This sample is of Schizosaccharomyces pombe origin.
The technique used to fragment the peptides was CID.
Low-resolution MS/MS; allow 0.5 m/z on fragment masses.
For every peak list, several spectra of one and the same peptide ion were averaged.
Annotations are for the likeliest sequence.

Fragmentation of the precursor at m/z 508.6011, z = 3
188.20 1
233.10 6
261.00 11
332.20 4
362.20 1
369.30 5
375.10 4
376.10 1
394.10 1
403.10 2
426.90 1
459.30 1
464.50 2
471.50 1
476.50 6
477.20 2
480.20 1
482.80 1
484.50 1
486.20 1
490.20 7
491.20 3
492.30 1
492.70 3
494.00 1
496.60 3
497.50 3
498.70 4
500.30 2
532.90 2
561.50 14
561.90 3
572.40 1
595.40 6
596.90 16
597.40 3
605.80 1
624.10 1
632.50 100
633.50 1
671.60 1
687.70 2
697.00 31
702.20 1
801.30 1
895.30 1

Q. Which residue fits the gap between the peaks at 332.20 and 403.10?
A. It works out to 70.90, which fits alanine (A) (residue mass 71.04).

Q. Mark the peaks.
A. {"233.10": "a2", "261.00": "b2", "332.20": "b3", "369.30": "y3", "403.10": "b4", "476.50": "y8++", "532.90": "y9++", "561.50": "y10++", "595.40": "y5", "596.90": "y11++", "632.50": "y12++", "697.00": "y13++"}

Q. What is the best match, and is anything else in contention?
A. MEAAGLVEKPEPPR, confident

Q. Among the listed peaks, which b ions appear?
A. b2, b3 and b4.

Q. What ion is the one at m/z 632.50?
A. m/z 632.50 corresponds to y12++, i.e. the last 12 residues (AAGLVEKPEPPR), charge 2+.

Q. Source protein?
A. Uncharacterized ABC transporter ATP-binding protein C16H5.08c (SPBC16H5.08c, O42943), residues 358 to 371.

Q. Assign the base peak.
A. At m/z 632.50: y12++, corresponding to the last 12 residues (AAGLVEKPEPPR), charge 2+.